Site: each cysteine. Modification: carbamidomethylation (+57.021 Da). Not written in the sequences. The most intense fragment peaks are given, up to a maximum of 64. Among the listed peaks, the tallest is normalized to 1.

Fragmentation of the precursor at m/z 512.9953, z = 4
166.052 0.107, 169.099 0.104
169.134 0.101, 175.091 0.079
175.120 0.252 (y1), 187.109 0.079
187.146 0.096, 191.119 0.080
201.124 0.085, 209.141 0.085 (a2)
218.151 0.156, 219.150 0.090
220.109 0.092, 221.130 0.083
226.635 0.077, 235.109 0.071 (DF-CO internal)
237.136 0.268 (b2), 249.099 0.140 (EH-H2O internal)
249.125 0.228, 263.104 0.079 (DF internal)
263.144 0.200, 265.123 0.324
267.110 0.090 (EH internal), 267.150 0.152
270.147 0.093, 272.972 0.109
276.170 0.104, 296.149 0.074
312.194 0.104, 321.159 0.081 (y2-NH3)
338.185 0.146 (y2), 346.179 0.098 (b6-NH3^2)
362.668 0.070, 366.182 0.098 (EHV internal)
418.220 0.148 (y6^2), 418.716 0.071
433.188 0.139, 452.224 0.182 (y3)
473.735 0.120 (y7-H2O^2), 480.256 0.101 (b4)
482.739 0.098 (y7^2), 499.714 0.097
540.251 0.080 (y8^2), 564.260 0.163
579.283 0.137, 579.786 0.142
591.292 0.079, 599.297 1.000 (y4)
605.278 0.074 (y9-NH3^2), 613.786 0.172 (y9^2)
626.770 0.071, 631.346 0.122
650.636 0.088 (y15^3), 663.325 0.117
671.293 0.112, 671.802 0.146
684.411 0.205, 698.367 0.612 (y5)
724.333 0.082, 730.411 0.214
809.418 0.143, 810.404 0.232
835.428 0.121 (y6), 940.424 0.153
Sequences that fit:
- VHKDVEDFDEHVFNYR, probability 0.99
Precursor error: +6.5 ppm | Share of listed intensity explained: 45% | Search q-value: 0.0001 | Organism: Ixodes scapularis | Measured neutral mass: 2047.952 Da | Stretches of unproven order: K3-D4, V5-D7

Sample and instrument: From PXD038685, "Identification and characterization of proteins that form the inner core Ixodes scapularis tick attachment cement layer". Species listed for the study: Ixodes scapularis and Oryctolagus cuniculus. Sample conditions: extract: urea protein extract, trypsin digest. The proteins had been digested by trypsin. Mass spectrometer: Q Exactive HF.